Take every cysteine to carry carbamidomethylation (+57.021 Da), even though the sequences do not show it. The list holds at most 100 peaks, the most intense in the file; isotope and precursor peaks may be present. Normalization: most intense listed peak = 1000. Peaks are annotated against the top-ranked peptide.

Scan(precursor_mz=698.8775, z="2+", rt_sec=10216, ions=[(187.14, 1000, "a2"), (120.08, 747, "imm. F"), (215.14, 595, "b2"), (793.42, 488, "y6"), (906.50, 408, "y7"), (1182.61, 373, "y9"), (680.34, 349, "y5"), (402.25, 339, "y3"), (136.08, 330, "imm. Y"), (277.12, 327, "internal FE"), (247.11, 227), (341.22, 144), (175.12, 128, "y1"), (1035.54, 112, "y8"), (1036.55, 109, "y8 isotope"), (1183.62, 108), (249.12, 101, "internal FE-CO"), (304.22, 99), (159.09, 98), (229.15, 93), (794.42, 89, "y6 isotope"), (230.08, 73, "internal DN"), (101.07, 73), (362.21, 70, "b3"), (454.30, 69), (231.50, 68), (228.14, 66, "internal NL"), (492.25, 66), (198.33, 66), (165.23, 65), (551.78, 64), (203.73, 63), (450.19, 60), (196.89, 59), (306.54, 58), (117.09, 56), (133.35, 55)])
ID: TLFEIIYDNLR
Confidence: very high
Modifications: none
Formula: C65H101N15O19
Intensity explained: 78%
Bonds covered: 7 of 10
Protein match: Armadillo repeat-containing X-linked protein 2 (ARMCX2, Q7L311)
Position in protein: 572-582
Organism: Homo sapiens
Observed mass: 1395.740 Da

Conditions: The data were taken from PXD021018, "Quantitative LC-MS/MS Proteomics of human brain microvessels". Derived from Homo sapiens. Label-free quantitative proteomics of microvessels isolated from human brain samples to measure drug-metabolizing enzymes, transporters and other proteins for use in physiologically based pharmacokinetic models. The samples are individual donor brains. Sample conditions: material: brain microvessels; extract: tryptic peptides (FASP). Peptides were generated by digestion with trypsin. The peptide ions were fragmented by HCD; the mass spectrometer was Q Exactive HF.